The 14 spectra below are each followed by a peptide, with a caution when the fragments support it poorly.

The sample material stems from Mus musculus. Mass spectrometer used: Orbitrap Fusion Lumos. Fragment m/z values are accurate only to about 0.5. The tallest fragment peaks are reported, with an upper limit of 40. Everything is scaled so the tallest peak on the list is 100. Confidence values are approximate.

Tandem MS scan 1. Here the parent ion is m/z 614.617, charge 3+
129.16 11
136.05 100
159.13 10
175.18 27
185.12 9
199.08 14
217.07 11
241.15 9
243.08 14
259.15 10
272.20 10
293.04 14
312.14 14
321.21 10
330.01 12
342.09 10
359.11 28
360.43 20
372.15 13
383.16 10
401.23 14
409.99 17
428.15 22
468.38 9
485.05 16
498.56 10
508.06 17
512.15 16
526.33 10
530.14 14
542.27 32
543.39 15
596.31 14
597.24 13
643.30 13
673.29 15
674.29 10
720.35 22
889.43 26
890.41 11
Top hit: TGLEELVLSEMNS[Phospho]PSR
ID confidence: 0.98
Assignments: 542.27 = y5-H3PO4 | 359.11 = y3 | 175.18 = y1 | 889.43 = y8-H3PO4 | 428.15 = y4-H3PO4 or b8²⁺ | 512.15 = b5-H2O | 543.39 = y5-H3PO4 13C | 673.29 = y6-H3PO4 | 530.14 = b5 | 401.23 = b4 | 643.30 = b6 | 890.41 = y8-H3PO4 13C | 272.20 = b3 | 383.16 = b4-H2O | 342.09 = y3-NH3 | 159.13 = b2 | 526.33 = y4

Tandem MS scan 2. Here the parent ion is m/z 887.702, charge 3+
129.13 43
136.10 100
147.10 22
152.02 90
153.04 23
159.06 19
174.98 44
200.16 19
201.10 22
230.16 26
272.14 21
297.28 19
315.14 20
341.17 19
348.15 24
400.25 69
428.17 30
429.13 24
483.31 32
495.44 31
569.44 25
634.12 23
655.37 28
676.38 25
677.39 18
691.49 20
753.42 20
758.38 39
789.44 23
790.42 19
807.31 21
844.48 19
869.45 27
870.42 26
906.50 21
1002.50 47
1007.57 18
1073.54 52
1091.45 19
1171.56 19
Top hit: no peptide assigned

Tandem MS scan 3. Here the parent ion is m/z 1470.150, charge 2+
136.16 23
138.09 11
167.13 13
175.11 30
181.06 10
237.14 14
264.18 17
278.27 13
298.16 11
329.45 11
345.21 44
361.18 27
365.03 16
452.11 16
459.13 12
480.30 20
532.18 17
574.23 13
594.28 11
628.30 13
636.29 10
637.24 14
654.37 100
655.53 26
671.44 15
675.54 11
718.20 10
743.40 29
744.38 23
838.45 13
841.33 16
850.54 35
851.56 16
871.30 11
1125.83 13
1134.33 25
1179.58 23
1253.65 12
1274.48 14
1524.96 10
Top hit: none found

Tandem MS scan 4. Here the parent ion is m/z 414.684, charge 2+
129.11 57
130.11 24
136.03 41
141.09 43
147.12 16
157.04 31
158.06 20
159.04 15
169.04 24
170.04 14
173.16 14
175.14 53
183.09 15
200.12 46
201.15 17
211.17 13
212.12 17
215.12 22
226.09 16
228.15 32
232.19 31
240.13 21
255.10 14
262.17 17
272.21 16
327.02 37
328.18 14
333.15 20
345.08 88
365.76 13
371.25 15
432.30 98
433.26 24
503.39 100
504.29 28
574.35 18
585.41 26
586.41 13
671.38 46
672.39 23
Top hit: SS[Phospho]AASLGR
ID confidence: 0.60
Alternatives: S[Phospho]SAASLGR [0.35]
Assignments for the first candidate: 503.39 = y5 | 432.30 = y4 | 175.14 = y1 | 228.15 = b3-H3PO4 | 157.04 = b2-H3PO4 | 232.19 = y2 | 504.29 = y5 13C | 433.26 = y4 13C | 215.12 = y2-NH3 | 574.35 = y6 | 371.25 = y7²⁺ | 255.10 = b2 | 365.76 = p-H3PO4²⁺

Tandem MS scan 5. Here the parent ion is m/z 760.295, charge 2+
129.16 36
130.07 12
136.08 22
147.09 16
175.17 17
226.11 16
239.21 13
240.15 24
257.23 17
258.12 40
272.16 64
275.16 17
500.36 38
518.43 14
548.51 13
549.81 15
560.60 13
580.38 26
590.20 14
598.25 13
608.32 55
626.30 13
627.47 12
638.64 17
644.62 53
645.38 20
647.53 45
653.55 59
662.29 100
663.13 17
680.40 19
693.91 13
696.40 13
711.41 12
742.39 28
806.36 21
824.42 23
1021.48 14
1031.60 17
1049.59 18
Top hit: unassigned

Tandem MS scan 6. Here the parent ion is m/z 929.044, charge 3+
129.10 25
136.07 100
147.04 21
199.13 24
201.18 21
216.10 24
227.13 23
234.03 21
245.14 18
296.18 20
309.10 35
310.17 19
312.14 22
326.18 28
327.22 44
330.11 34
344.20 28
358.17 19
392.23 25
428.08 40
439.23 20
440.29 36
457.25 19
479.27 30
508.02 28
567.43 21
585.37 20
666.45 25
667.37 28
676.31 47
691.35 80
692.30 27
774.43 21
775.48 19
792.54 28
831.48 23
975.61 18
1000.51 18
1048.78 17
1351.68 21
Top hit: QSQIQVFEDGADTTS[Phospho]PET[Phospho]PDSSASK
ID confidence: 0.55
Alternatives: QSQIQVFEDGADTT[Phospho]SPET[Phospho]PDSSASK [0.10]; QSQIQVFEDGADTT[Phospho]S[Phospho]PETPDSSASK [0.10]; QSQIQVFEDGADT[Phospho]TS[Phospho]PETPDSSASK [0.10]
Assignments for the first candidate: 691.35 = y7 | 327.22 = b3-NH3 | 479.27 = y5 | 326.18 = b3-H2O | 667.37 = b6-NH3 | 344.20 = b3 | 692.30 = y7 13C | 129.10 = y1-H2O | 666.45 = b6-H2O | 392.23 = y4 | 199.13 = b2-NH3 | 216.10 = b2 | 831.48 = b7 | 234.03 = y2 | 774.43 = y8-H3PO4 | 147.04 = y1 | 439.23 = b4-H2O | 585.37 = b5 | 457.25 = b4 | 1000.51 = y10-H3PO4

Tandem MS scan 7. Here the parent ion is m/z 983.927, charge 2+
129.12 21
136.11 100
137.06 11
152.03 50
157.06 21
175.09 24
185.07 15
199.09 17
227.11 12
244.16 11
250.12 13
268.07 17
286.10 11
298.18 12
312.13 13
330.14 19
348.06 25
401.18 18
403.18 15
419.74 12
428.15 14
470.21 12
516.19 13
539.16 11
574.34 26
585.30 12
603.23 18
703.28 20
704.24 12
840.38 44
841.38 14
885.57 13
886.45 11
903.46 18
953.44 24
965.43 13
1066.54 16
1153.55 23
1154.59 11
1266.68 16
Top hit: SPTSDDISLLHES[Phospho]QSDR
ID confidence: 0.75
Alternatives: SPTSDDISLLHESQS[Phospho]DR [0.25]
Assignments for the first candidate: 840.38 = y7-H3PO4 | 574.34 = y5-H3PO4 | 175.09 = y1 | 953.44 = y8-H3PO4 | 1153.55 = y10-H3PO4 | 157.06 = a2 or y1-H2O | 703.28 = y6-H3PO4 | 603.23 = b6 | 268.07 = b3-H2O | 1266.68 = y11-H3PO4 | 1066.54 = y9-H3PO4 | 185.07 = b2 | 841.38 = y7-H3PO4 13C | 470.21 = b5-H2O | 704.24 = y6-H3PO4 13C | 585.30 = b6-H2O | 1154.59 = y10-H3PO4 13C | 286.10 = b3

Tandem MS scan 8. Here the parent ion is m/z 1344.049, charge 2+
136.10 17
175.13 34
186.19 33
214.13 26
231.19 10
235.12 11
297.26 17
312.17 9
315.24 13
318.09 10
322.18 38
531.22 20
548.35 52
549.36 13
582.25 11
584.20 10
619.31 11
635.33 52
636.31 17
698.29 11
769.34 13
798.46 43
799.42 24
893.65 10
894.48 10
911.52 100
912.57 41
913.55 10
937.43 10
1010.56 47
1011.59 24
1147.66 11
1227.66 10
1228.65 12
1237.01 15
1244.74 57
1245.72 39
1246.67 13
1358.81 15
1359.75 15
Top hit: none found

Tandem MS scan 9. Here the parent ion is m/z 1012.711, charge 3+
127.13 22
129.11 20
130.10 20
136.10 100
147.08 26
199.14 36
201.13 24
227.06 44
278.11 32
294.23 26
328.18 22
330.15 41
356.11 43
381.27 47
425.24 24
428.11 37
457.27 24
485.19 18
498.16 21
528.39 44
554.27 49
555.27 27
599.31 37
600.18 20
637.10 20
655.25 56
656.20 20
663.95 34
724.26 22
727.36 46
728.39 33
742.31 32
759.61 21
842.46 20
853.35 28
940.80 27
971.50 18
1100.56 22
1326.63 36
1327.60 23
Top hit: [Gln->pyro-Glu]-QDEDS[Phospho]DSEMGPPTEEPEEEDGAAFSFK
ID confidence: 0.65
Alternatives: [Gln->pyro-Glu]-QDEDSDS[Phospho]EMGPPTEEPEEEDGAAFSFK [0.30]
Assignments for the first candidate: 655.25 = b6-H3PO4 | 381.27 = y3 | 727.36 = y7 | 528.39 = y4 | 227.06 = b2 | 356.11 = b3 | 599.31 = y5 | 199.14 = a2 | 1326.63 = y12 | 663.95 = y12²⁺ | 742.31 = b14-H3PO4²⁺ or b7-H3PO4 | 940.80 = y17²⁺ | 147.08 = y1 | 294.23 = y2 | 1327.60 = y12 13C | 328.18 = a3 or b6-H3PO4²⁺ | 1100.56 = y10 | 842.46 = y8 | 656.20 = b6-H3PO4 13C | 130.10 = y1-NH3 | 129.11 = y1-H2O | 485.19 = b8²⁺ | 971.50 = y9

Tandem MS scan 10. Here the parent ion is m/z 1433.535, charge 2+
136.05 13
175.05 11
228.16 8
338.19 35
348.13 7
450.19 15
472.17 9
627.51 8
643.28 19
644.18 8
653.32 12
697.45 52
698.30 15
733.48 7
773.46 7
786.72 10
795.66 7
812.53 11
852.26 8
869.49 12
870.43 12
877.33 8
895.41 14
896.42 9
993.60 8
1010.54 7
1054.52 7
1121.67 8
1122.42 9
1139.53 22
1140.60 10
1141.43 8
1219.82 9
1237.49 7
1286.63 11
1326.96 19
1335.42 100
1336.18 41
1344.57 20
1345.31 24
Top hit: no reliable match

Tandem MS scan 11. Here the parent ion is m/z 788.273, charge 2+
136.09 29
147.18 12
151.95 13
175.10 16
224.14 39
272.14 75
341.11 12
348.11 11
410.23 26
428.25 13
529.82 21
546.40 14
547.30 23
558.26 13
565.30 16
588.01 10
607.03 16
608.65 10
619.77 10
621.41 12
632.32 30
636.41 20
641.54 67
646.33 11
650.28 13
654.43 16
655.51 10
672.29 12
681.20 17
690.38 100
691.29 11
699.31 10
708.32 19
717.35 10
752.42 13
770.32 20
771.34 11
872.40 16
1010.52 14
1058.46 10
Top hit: S[Phospho]PGSVS[Phospho]THHSS[Phospho]PR
ID confidence: 0.45
Alternatives: S[Phospho]PGSVST[Phospho]HHSS[Phospho]PR [0.30]; S[Phospho]PGS[Phospho]VSTHHSS[Phospho]PR [0.20]
Assignments for the first candidate: 272.14 = y2 | 224.14 = b3-H3PO4 | 410.23 = b5-H3PO4 | 175.10 = y1 | 565.30 = y5-H3PO4 | 428.25 = y4-H3PO4 | 341.11 = y3-H3PO4 | 646.33 = y5-NH3

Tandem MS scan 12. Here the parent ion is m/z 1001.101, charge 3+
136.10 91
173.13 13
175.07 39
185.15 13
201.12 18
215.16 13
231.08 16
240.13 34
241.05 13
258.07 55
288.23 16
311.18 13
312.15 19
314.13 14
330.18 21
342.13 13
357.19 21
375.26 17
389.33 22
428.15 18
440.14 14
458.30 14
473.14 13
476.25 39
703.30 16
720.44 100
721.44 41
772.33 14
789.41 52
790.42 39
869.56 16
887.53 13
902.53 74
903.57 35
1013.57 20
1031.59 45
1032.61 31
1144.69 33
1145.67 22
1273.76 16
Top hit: unknown

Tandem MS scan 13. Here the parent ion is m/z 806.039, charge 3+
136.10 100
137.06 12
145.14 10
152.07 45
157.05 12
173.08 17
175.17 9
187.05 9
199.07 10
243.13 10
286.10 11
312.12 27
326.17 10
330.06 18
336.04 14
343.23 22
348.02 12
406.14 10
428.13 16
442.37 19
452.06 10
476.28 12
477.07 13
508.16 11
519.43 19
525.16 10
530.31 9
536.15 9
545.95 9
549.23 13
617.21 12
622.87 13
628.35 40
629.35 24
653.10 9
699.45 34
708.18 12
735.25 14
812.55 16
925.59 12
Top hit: no peptide assigned

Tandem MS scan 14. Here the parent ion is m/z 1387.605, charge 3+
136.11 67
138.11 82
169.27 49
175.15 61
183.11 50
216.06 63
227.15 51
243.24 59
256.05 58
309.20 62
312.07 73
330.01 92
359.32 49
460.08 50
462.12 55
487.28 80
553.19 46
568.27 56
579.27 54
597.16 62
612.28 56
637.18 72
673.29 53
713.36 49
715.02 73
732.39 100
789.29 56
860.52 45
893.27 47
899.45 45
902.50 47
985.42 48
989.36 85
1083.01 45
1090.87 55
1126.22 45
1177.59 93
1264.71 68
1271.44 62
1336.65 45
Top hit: unassigned